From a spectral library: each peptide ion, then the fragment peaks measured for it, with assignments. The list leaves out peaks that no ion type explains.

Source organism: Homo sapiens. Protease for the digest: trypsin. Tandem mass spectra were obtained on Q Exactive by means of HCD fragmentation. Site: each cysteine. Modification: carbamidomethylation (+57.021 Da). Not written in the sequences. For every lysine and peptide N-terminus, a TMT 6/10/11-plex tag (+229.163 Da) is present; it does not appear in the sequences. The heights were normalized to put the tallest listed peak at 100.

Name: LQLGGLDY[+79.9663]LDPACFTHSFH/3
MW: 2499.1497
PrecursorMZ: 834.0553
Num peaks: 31
110.07 56 immonium H
120.08 13 immonium F
133.04 9 immonium C(cam)
136.08 10 immonium Y
141.10 16 int. PA-CO
156.08 61 y1
169.10 13 int. PA
216.04 100 immonium Y(ph)
225.10 9 int. HS
230.17 29 whole tag
239.11 8 int. TH
315.26 7 a1
329.13 16 int. PAC
331.07 16 int. DY[+79.9663]-CO
343.25 20 b1
359.06 21 int. DY[+79.9663]
372.17 10 y3-H2O
390.18 11 y3
443.32 4 a2
471.31 61 b2
527.24 8 y4
556.40 12 a3
584.40 21 b3
641.42 21 b4
698.44 46 b5
783.53 11 a6
811.53 12 b6
926.55 56 b7
935.38 4 y7
1103.47 4 y9
1169.57 4 b8
Reliability: 0.99

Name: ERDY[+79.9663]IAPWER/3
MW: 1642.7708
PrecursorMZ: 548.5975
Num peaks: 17
102.06 100 immonium E
112.09 8 immonium R-NH3
136.08 7 immonium Y
158.09 7 y1-NH3
159.09 13 immonium W
175.12 70 y1
216.04 30 immonium Y(ph)
230.17 7 whole tag
256.14 14 int. PW-CO
284.14 8 int. PW
315.67 31 b3²⁺
437.19 21 b4²⁺
493.73 14 b5²⁺
529.25 56 b6²⁺
587.29 43 y4
613.31 29 b3-NH3
658.33 27 y5
Reliability: 0.99

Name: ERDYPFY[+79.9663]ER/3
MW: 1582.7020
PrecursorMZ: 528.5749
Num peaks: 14
102.06 46 immonium E
112.09 18 immonium R-NH3
120.08 25 immonium F
136.08 100 immonium Y
175.12 21 y1
216.04 62 immonium Y(ph)
230.17 17 whole tag
315.67 74 b3²⁺
495.92 16 p-H3PO4³⁺
519.27 57 b6²⁺
522.57 17 p-H2O³⁺
613.31 75 b3-NH3
694.26 20 y4
791.31 55 y5
Reliability: 0.99